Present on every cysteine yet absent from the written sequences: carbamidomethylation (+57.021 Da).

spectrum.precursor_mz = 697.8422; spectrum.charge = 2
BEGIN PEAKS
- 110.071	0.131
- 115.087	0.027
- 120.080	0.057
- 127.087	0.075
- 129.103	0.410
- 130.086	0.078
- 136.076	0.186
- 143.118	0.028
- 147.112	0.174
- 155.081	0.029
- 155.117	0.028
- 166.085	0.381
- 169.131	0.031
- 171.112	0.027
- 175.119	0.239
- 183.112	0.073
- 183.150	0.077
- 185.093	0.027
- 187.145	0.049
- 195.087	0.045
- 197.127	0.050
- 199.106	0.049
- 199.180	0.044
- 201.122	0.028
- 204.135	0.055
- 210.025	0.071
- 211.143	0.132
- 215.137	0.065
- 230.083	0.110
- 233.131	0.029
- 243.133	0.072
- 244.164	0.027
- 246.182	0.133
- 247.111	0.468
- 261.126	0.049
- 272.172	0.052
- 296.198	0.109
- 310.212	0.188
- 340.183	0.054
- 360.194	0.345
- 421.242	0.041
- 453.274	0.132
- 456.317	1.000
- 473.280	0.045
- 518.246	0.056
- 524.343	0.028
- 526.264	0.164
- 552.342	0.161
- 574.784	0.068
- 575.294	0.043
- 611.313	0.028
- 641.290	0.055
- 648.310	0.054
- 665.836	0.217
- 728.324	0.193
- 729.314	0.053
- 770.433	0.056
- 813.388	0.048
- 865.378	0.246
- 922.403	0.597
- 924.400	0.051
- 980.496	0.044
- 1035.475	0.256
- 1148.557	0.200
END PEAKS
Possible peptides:
#1 VM(+15.99)LLGHSDTYSR | 70%
#2 VM(+15.99)LLGHSDSYTR | 30%
The evidence is split between these peptides.
Measured neutral mass: 1393.670 Da
Peak identities for the leading candidate:
- 110.071: imm. H
- 136.076: imm. Y
- 143.118: internal LG-CO
- 171.112: internal LG
- 175.119: y1
- 183.112: b2-CH4SO
- 195.087: internal GH
- 233.131: internal M(+15.99)L-CO
- 247.111: b2
- 261.126: internal M(+15.99)L
- 296.198: b3-CH4SO
- 360.194: b3
- 473.280: b4
- 518.246: y9(2+)
- 526.264: y4
- 574.784: y10(2+)
- 641.290: y5
- 648.310: y11(2+)
- 728.324: y6
- 865.378: y7
- 922.403: y8
- 1035.475: y9
- 1148.557: y10

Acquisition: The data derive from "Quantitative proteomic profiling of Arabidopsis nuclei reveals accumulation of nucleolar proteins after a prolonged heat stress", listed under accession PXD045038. Species of origin: Arabidopsis thaliana. Sample conditions: strain: Col-0; material: seedling nuclei; time: 15-day-old seedlings; medium: MS medium with 1% sucrose; extract: nuclear protein extract. The proteins were cleaved with trypsin. The mass spectrometer was Q Exactive Plus.